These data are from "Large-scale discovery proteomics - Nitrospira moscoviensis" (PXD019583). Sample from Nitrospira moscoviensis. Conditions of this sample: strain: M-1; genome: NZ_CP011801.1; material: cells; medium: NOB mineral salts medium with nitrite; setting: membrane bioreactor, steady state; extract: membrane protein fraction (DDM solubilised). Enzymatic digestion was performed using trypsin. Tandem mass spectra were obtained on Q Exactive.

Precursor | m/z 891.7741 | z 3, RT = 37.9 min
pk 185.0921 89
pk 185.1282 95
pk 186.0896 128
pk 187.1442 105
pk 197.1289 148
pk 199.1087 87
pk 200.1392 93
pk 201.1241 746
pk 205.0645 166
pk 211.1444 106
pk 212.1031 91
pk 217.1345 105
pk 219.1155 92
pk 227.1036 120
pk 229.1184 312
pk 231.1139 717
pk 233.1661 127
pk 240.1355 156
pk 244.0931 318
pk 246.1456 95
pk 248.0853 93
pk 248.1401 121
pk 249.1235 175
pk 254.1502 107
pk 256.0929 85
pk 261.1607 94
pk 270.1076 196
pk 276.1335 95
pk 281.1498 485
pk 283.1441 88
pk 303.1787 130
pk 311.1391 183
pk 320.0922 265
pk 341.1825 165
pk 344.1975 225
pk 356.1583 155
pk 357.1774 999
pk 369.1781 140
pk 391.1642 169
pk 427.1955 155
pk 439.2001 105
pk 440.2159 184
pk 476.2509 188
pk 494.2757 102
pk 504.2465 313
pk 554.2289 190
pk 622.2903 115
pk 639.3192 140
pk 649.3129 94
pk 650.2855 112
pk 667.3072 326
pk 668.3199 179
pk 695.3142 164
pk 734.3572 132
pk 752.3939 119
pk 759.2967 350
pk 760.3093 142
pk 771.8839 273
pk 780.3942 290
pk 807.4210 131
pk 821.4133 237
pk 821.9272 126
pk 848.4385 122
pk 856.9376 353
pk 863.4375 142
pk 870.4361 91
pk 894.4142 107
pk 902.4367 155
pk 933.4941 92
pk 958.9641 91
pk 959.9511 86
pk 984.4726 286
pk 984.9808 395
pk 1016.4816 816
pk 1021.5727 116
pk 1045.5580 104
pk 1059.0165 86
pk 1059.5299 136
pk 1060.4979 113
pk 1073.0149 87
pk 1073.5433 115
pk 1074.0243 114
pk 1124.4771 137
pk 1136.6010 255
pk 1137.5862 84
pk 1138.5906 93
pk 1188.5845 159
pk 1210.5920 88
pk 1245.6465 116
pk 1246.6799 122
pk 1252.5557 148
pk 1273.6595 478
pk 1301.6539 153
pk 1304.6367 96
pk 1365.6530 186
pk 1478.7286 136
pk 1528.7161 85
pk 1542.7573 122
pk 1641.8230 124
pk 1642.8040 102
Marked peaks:
mz,ion
201.1241,a2
229.1184,b2
270.1076,int(PGD)
281.1498,y2
320.0922,int(M[+15.9949]GD)
357.1774,b3
369.1781,int(PGDV)
391.1642,int(DQF)
439.2001,int(QFY)
440.2159,int(PGDVA)
476.2509,a4
494.2757,int(KLDH)
504.2465,b4
554.2289,int(DQFY)
650.2855,b5-NH3
667.3072,b5
752.3939,a6
771.8839,b13++
780.3942,b6
821.4133,b14++
856.9376,b15++
870.4361,precursor-CH4SO+++
958.9641,b17++
1016.4816,b18++
1021.5727,b8
1073.0149,b19++
1136.6010,b9
1273.6595,b10
1542.7573,b13
1641.8230,b14
Possible peptides:
  LDQFYLKLDHPGDVAM[+15.9949]GDLFTVY (confidence 99%)
Modifications: oxidation on M16
Formula: C124H181N27O37S
Cleavages seen: 15 of 22
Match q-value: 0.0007
From protein: OmpA-like domain-containing protein (NITMOv2_0169, A0A0K2G6X2)
Organism: Nitrospira moscoviensis
Observed mass: 2672.300 Da